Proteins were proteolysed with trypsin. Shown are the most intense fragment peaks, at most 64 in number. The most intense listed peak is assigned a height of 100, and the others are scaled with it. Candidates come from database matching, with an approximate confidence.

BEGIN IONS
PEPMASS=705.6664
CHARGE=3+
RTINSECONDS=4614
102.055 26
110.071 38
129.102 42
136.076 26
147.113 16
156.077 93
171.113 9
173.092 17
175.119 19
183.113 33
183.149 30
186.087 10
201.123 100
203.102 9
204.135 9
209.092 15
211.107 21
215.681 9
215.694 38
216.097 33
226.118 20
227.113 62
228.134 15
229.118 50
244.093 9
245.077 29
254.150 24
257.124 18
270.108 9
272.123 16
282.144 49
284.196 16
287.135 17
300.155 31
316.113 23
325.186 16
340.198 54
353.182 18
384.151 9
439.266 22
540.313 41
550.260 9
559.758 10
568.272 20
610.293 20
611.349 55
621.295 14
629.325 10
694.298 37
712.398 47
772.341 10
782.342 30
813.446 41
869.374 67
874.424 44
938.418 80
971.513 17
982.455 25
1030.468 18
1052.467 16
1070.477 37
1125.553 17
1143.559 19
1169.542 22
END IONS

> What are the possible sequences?
EVAANTADEAGDGTTTATVLAH
Confidence: near certain

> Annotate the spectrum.
156.077	y1 +H
227.113	y2 +A
340.198	y3 +L
439.266	y4 +V
540.313	y5 +T
611.349	y6 +A
712.398	y7 +T
813.446	y8 +T
971.513	y10 +GT
1143.559	y12 +GD
229.118	b2 +EV
300.155	b3 +A
772.341	b8
1125.553	y12-H2O
211.107	b2-H2O
282.144	b3-H2O
353.182	b4-H2O
568.272	b6-H2O
102.055	a1
201.123	a2
171.113	internal VA
173.092	internal TA
186.087	internal AN
203.102	internal TT
216.097	internal NT
244.093	internal AGD
245.077	internal DE
257.124	internal AAN
284.196	internal VLA
287.135	internal ANT
316.113	internal ADE
110.071	H immonium

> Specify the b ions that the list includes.
b2, b3 and b8.

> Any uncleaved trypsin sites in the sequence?
No.

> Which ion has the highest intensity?
The peak at m/z 201.123 belongs to a2, i.e. the first 2 residues (EV), charge 1+, minus CO.